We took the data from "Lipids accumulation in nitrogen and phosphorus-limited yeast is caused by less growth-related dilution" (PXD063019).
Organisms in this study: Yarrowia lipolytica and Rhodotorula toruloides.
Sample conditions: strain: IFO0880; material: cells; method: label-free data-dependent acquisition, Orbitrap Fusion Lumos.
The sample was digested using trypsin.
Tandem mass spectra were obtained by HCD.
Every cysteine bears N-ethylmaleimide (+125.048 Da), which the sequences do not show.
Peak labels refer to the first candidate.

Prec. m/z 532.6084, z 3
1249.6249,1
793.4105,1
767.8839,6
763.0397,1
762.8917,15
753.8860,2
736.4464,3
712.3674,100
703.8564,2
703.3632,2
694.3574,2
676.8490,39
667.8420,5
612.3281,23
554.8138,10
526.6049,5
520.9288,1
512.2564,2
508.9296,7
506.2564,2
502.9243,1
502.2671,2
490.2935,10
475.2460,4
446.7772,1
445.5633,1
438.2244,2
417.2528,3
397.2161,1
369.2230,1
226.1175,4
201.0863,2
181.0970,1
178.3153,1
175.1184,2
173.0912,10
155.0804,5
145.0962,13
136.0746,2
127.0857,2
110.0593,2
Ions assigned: a2 = 145.0962, b2-H2O = 155.0804, b2 = 173.0912, y1 = 175.1184, int(AE) = 201.0863, b3-H2O = 226.1175, y7 2+ = 446.7772, y12 3+ = 475.2460, y8 2+ = 490.2935, y13 3+ = 508.9296, precursor-H2O 3+ = 526.6049, y9 2+ = 554.8138, y10 2+ = 612.3281, y11-H2O 2+ = 667.8420, y11 2+ = 676.8490, y12-H2O 2+ = 703.3632, y12-NH3 2+ = 703.8564, y12 2+ = 712.3674, y6 = 736.4464, y13-H2O 2+ = 753.8860, y13 2+ = 762.8917
Candidate: ATAEDESRPTHLLR - high, 99%
PTMs: none
Share of listed intensity explained: 88%
Bond coverage: 9 of 13
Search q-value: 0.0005
Precursor neutral mass: 1594.803 Da